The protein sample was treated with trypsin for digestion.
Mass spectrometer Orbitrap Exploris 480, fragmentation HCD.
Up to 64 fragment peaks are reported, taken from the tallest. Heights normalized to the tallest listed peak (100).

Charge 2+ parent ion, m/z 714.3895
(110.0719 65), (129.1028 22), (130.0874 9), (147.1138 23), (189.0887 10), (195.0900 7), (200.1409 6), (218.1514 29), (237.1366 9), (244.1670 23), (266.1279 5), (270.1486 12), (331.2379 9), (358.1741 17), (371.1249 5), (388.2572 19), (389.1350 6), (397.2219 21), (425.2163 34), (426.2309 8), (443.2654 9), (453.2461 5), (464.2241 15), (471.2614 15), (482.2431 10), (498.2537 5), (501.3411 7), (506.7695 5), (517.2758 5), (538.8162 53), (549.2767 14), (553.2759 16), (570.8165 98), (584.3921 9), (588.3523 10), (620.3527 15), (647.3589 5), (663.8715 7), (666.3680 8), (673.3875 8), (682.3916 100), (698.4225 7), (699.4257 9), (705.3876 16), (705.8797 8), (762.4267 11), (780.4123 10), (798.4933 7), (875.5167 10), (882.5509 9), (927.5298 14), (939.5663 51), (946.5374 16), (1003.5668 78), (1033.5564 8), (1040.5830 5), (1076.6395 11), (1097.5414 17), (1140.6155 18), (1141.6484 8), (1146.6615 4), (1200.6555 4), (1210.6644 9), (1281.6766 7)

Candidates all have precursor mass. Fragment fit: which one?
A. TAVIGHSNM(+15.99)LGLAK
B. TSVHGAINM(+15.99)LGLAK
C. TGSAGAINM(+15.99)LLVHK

B

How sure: 0.99
Interpreted peaks:
mz,ion
147.1138,y1
218.1514,y2
331.2379,y3
388.2572,y4
501.3411,y5
762.4267,y7
875.5167,y8
946.5374,y9
1003.5668,y10
1140.6155,y11
570.8165,y11++
620.3527,y12++
663.8715,y13++
189.0887,b2
425.2163,b4
482.2431,b5
553.2759,b6
666.3680,b7
780.4123,b8
464.2241,b9++
1097.5414,b11
549.2767,b11++
1281.6766,b13
129.1028,y1-H2O
130.0874,y1-NH3
200.1409,y2-H2O
698.4225,y7-CH4SO
882.5509,y9-CH4SO
939.5663,y10-CH4SO
538.8162,y11-CH4SO++
588.3523,y12-CH4SO++
270.1486,b3-H2O
397.2219,a4
682.3916,p-CH4SO++
705.3876,p-H2O++
705.8797,p-NH3++
195.0900,internal-HG
237.1366,internal-VH
266.1279,internal-HGA
110.0719,imm. H